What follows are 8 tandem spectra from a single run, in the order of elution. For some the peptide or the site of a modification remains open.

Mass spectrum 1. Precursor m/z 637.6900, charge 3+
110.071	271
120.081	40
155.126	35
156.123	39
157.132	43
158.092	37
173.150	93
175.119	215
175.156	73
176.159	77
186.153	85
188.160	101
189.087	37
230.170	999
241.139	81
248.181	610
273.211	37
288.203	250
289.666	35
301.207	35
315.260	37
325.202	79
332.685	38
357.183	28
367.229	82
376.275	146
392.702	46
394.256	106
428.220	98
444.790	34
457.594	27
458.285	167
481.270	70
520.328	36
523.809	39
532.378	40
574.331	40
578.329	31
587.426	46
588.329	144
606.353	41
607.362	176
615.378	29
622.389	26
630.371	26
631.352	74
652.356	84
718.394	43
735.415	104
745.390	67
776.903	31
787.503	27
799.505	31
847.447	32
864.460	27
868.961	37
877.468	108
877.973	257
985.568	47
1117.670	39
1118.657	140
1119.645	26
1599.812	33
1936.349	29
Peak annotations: 376.275: y1 +K[+229.1629], 520.328: y3 +GS, 607.362: y4 +S, 735.415: y5 +Q, 864.460: y6 +E, 301.207: b1 +[+229.1629]-A, 787.503: b3 +K[+229.1629]E, 394.256: b3^2, 458.285: b4^2 +Q, 523.809: b5^2 +M, 588.329: b6^2 +E, 652.356: b7^2 +Q, 718.394: y5-NH3, 273.211: a1, 631.352: p-H2O^3, 230.170: whole tag
Assignment: [+229.1629]-AK[+229.1629]EQMEQSGSK[+229.1629] picked at isotope +1 - confident

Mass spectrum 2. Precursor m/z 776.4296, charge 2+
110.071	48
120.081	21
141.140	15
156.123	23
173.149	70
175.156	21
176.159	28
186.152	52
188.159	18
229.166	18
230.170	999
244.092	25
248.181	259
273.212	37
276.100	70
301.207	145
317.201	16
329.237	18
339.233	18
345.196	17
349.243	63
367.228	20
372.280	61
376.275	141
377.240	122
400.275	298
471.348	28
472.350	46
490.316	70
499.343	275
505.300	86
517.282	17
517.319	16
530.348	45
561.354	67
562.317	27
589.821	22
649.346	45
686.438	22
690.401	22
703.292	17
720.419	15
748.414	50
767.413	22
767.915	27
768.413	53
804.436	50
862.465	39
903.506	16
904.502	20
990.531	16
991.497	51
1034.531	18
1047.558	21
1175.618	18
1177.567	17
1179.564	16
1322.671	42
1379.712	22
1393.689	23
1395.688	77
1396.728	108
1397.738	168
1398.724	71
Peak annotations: 376.275: y1 +K[+229.1629], 490.316: y2 +N, 561.354: y3 +A, 690.401: y4 +E, 804.436: y5 +N, 903.506: y6 +V, 990.531: y7 +S, 1047.558: y8 +G, 1175.618: y9 +Q, 377.240: b1 +[+229.1629]-F, 505.300: b2 +Q, 562.317: b3 +G, 649.346: b4 +S, 748.414: b5 +V, 862.465: b6 +N, 991.497: b7 +E, 349.243: a1, 720.419: a5, 767.413: p-H2O^2, 767.915: p-NH3^2, 120.081: imm(F), 230.170: whole tag
Assignment: [+229.1629]-FQGSVNEANK[+229.1629] - confident

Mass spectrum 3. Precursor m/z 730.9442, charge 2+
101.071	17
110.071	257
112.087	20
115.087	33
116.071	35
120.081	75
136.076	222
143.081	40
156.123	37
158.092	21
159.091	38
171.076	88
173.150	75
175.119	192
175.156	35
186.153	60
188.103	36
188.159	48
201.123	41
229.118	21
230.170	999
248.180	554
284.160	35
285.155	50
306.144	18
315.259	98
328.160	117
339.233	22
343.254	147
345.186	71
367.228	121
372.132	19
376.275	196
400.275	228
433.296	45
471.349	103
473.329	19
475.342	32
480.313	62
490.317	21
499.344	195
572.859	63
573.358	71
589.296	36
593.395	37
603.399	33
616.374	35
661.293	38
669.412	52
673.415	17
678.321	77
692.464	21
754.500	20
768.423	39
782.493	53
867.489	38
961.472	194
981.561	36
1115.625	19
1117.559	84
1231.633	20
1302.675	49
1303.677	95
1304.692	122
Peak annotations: 376.275: y1 +K[+229.1629], 490.317: y2 +N, 768.423: y4 +FM, 867.489: y5 +V, 367.228: b1 +[+229.1629]-H, 480.313: b2 +L, 593.395: b3 +I, 692.464: b4 +V, 339.233: a1, 110.071: imm(H), 120.081: imm(F), 230.170: whole tag
Assignment: [+229.1629]-HLIVFMNK[+229.1629] picked at isotope +1 - likely

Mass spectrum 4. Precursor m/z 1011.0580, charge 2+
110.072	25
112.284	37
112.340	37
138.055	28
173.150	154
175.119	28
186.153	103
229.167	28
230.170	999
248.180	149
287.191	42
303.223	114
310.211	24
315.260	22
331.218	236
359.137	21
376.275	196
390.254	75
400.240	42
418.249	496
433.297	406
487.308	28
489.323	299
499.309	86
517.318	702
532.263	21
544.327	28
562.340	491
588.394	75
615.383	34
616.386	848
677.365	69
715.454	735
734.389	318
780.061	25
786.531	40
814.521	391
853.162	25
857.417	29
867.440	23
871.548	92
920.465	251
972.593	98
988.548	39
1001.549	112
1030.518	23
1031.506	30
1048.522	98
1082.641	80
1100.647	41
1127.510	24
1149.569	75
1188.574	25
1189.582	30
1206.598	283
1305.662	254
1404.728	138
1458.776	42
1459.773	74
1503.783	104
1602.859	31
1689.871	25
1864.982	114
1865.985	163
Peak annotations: 376.275: y1 +K[+229.1629], 433.297: y2 +G, 562.340: y3 +E, 677.365: y4 +D, 734.389: y5 +G, 920.465: y6 +W, 1048.522: y7 +Q, 1149.569: y8 +T, 1206.598: y9 +G, 1305.662: y10 +V, 1404.728: y11 +V, 1503.783: y12 +V, 1602.859: y13 +V, 331.218: b1 +[+229.1629]-T, 418.249: b2 +S, 517.318: b3 +V, 616.386: b4 +V, 715.454: b5 +V, 814.521: b6 +V, 871.548: b7 +G, 972.593: b8 +T, 1100.647: b9 +Q, 1458.776: b12 +WGD, 544.327: y3-H2O, 1030.518: y7-H2O, 1031.506: y7-NH3, 1188.574: y9-H2O, 400.240: b2-H2O, 499.309: b3-H2O, 1082.641: b9-H2O, 303.223: a1, 390.254: a2, 489.323: a3, 588.394: a4, 786.531: a6, 1001.549: p-H2O^2, 359.137: int. WGD, 230.170: whole tag, 1189.582: y9-H2O 13C, 1459.773: b12 13C
Assignment: [+229.1629]-TSVVVVGTQWGDEGK[+229.1629] picked at isotope +1 - confident

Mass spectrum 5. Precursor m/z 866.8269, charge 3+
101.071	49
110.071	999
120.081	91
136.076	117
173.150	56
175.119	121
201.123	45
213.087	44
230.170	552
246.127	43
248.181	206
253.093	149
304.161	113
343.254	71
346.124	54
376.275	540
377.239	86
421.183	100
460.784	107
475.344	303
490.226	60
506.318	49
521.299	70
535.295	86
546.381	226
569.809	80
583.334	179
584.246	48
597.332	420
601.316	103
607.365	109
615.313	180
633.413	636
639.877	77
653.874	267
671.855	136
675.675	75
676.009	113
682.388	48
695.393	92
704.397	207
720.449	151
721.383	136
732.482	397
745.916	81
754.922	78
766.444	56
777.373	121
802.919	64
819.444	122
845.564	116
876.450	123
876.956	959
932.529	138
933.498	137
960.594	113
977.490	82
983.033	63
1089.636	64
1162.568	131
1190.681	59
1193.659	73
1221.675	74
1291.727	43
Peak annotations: 376.275: y1 +K[+229.1629], 475.344: y2 +V, 546.381: y3 +A, 633.413: y4 +S, 732.482: y5 +V, 845.564: y6 +I, 960.594: y7 +D, 1089.636: y8 +E, 1190.681: y9 +T, 1291.727: y10 +T, 460.784: b4^2, 1193.659: b7 +SGE, 597.332: b7^2, 653.874: b8^2 +L, 704.397: b9^2 +T, 754.922: b10^2 +T, 819.444: b11^2 +E, 876.956: b12^2 +D, 933.498: b13^2 +I, 983.033: b14^2 +V, 695.393: b9-H2O^2, 745.916: b10-H2O^2, 346.124: int. TED, 120.081: imm(F), 230.170: whole tag
Assignment: [+229.1629]-GK[+229.1629]FESGELTTEDIVSAVK[+229.1629] picked at isotope +1 - confident

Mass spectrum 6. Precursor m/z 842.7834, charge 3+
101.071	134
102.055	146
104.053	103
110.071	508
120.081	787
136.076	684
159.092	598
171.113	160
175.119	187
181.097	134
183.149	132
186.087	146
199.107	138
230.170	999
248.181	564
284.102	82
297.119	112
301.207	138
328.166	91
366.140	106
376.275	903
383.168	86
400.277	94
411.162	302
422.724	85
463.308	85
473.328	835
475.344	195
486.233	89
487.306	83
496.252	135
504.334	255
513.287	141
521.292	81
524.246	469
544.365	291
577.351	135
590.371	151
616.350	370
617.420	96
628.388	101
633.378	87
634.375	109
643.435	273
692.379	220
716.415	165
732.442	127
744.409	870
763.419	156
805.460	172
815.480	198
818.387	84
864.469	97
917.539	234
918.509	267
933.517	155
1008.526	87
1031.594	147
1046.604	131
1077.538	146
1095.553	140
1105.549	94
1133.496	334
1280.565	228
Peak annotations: 376.275: y1 +K[+229.1629], 475.344: y2 +V, 590.371: y3 +D, 917.539: y6 +PMV, 400.277: b2 +[+229.1629]-GL, 628.388: b4 +VE, 1105.549: b9, 102.055: imm(E), 104.053: imm(M), 136.076: imm(Y), 230.170: whole tag
Assignment: [+229.1629]-GLVESM[+15.9949]AN[+0.9840]GVLAGYPMVDVK[+229.1629] picked at isotope +1 - unlikely

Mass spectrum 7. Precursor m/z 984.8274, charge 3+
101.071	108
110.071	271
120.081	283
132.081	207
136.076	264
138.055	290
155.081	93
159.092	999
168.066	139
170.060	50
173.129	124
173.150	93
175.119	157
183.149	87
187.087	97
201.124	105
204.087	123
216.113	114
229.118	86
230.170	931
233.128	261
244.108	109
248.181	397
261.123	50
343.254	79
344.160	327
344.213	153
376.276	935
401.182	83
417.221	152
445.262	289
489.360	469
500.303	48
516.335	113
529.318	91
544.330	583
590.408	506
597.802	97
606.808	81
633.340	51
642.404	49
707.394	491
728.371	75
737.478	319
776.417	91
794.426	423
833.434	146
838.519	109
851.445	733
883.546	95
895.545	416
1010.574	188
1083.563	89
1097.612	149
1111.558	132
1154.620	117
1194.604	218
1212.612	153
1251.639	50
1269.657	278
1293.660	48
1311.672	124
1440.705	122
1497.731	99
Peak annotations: 376.276: y1 +K[+229.1629], 489.360: y2 +L, 590.408: y3 +T, 737.478: y4 +F, 838.519: y5 +T, 895.545: y6 +G, 1010.574: y7 +N[+0.9840], 1097.612: y8 +S, 1154.620: y9 +G, 344.213: b1 +[+229.1629]-N, 445.262: b2 +T, 544.330: b3 +V, 707.394: b4 +Y, 794.426: b5 +S, 851.445: b6 +G, 1111.558: b8 +PY, 1212.612: b9 +T, 1311.672: b10 +V, 1440.705: b11 +E, 1497.731: b12 +G, 1251.639: y10-NH3, 776.417: b5-H2O, 833.434: b6-H2O, 1194.604: b9-H2O, 1293.660: b10-H2O, 516.335: a3, 1083.563: a8, 155.081: int. GP, 173.129: int. TV-CO, 201.124: int. TV, 216.113: int. GW-CO, 229.118: int. VE, 233.128: int. PY-CO, 244.108: int. GW, 261.123: int. PY, 120.081: imm(F), 136.076: imm(Y), 159.092: imm(W), 230.170: whole tag
Assignment: [+229.1629]-NTVYSGPYTVEGWNGSN[+0.9840]GTFTLK[+229.1629] picked at isotope +1 - probable

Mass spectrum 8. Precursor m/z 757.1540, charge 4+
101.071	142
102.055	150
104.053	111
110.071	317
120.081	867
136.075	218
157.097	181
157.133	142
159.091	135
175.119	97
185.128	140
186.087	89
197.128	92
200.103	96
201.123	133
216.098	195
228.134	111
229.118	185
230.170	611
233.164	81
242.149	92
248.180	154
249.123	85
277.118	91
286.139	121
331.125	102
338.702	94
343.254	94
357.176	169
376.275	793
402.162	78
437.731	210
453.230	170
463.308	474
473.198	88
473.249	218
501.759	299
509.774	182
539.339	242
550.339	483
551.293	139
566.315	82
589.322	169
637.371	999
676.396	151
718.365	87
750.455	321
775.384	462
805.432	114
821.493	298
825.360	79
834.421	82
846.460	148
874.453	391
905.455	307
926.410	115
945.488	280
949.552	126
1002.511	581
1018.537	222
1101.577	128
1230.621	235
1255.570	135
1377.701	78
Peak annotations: 376.275: y1 +K[+229.1629], 463.308: y2 +S, 550.339: y3 +S, 637.371: y4 +S, 750.455: y5 +L, 821.493: y6 +A, 949.552: y7 +Q, 589.322: b3 +[+229.1629]-MID, 718.365: b4 +E, 775.384: b5 +G, 874.453: b6 +V, 945.488: b7 +A, 1002.511: b8 +G, 1101.577: b9 +V, 1230.621: b10 +E, 1377.701: b11 +F, 846.460: a6, 157.097: int. GV, 157.133: int. IA-CO, 185.128: int. IA, 186.087: int. AN, 200.103: int. QA, 201.123: int. LS, 216.098: int. NT, 228.134: int. GVA, 229.118: int. ID, 242.149: int. IQ, 249.123: int. EF-CO, 277.118: int. EF, 286.139: int. EGV, 331.125: int. NTD, 357.176: int. DIQ, 402.162: int. ANTD, 101.071: imm(Q), 102.055: imm(E), 104.053: imm(M), 120.081: imm(F), 230.170: whole tag
Assignment: [+229.1629]-MIDEGVAGVEFIAANTDIQALSSSK[+229.1629] picked at isotope +1 - probable; else [+229.1629]-MIDEGVAGVEFIAAN[+0.9840]TDIQALSSSK[+229.1629] - unlikely
The 1 Da shift has two readings: isotope or deamidation.

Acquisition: Proteins were cut into peptides with trypsin. The mass spectrometer used was Q Exactive, with HCD as the fragmentation method.